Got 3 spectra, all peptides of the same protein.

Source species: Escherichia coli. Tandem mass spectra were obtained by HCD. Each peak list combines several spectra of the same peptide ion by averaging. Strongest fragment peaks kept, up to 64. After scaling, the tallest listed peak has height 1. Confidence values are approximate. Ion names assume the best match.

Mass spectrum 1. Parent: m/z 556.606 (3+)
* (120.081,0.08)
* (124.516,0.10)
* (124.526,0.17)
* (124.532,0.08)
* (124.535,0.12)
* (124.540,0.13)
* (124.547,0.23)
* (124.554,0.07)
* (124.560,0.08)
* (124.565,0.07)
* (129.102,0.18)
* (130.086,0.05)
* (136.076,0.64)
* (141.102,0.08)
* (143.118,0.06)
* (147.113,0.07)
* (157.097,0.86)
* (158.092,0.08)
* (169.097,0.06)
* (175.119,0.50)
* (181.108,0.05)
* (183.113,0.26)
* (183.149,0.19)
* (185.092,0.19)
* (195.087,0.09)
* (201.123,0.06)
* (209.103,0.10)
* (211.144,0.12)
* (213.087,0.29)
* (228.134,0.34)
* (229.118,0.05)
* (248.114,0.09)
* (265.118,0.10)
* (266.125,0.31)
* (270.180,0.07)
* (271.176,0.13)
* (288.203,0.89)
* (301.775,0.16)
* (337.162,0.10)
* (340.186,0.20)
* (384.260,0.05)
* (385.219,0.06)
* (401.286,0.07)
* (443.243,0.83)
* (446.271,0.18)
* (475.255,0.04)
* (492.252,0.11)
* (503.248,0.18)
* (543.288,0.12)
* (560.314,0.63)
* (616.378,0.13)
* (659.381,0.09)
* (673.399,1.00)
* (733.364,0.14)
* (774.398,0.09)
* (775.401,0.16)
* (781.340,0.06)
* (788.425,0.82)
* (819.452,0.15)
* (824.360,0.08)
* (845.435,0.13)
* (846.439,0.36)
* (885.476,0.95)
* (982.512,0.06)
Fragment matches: imm. Y at 136.076, y1-NH3 at 158.092, y1 at 175.119, a2 at 183.149, b2 at 211.144, y2-NH3 at 271.176, y2 at 288.203, b3 at 340.186, y4 at 446.271, a4 at 475.255, b4 at 503.248, y5-NH3 at 543.288, y5 at 560.314, y6 at 659.381, b6 at 781.340
Hits: {"PLEYYDNNVNGTLR": "99%"}

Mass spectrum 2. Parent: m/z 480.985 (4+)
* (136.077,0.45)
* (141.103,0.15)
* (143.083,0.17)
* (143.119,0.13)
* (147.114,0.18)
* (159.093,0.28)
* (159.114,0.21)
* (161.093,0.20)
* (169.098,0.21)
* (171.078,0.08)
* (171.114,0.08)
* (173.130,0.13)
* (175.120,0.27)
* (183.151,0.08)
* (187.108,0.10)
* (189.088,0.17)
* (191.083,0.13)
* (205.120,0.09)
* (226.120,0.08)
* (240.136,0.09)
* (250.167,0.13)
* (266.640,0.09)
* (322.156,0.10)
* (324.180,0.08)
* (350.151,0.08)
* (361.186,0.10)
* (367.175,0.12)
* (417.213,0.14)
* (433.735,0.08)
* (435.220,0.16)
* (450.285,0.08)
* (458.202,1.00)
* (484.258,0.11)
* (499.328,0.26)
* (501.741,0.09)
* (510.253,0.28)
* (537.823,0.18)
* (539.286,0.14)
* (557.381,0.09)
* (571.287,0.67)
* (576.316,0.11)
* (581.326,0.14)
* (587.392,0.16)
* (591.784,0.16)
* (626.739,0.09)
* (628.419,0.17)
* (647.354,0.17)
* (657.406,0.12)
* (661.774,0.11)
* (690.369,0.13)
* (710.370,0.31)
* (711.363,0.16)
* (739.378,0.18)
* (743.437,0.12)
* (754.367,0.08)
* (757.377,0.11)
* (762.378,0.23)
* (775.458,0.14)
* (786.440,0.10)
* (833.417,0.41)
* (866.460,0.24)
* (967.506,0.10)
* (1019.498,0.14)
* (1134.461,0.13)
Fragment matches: imm. Y at 136.077, int(PA-CO) at 141.103, imm. W at 159.093, int(PA) at 169.098, y1 at 175.120, int(YW-CO) at 322.156, y6++ at 324.180, int(YW) at 350.151, y3 at 361.186, y8++ at 417.213, b4 at 458.202, y9-NH3++ at 501.741, y9++ at 510.253, b5 at 571.287, y5 at 576.316, y10++ at 591.784, y6 at 647.354, b7 at 739.378, y7 at 762.378, y8 at 833.417, y9 at 1019.498
Hits: {"REGDLPAYWADASKADR": "99%"}

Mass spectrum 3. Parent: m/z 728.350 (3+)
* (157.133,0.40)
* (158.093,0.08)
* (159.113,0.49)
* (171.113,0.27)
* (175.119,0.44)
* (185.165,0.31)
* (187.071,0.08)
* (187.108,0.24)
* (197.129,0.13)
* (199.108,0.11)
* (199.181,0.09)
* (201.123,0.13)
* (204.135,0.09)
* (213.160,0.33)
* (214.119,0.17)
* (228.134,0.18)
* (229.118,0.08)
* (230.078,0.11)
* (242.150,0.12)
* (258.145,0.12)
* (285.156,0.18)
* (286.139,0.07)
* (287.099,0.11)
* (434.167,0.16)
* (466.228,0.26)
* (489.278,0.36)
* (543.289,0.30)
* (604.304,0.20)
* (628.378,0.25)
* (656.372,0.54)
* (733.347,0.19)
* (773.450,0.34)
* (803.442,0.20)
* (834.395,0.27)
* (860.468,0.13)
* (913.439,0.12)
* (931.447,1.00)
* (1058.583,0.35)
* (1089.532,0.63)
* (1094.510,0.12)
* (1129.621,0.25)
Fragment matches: y1-NH3 at 158.093, int(PT-CO) at 171.113, y1 at 175.119, int(PT) at 199.108, int(SL) at 201.123, int(ND) at 230.078, int(TGV) at 258.145, int(GND) at 287.099, int(FGND) at 434.167, y9++ at 466.228, y5 at 489.278, b5 at 543.289, y6 at 604.304, a6 at 628.378, b6 at 656.372, y7 at 733.347, b7 at 803.442, y8 at 834.395, b8 at 860.468, y9-H2O at 913.439, y9 at 931.447, b10 at 1089.532, y10 at 1094.510
Hits: {"RDSLAIFGNDYPTEDGTGVR": "99%"}

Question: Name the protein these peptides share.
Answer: UDP-glucose 4-epimerase (galE, P09147).

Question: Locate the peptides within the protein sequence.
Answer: PLEYYDNNVNGTLR (93-106), RDSLAIFGNDYPTEDGTGVR (212-231), REGDLPAYWADASKADR (292-308).

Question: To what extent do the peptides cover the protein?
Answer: A total of 51 of 338 residues (15%).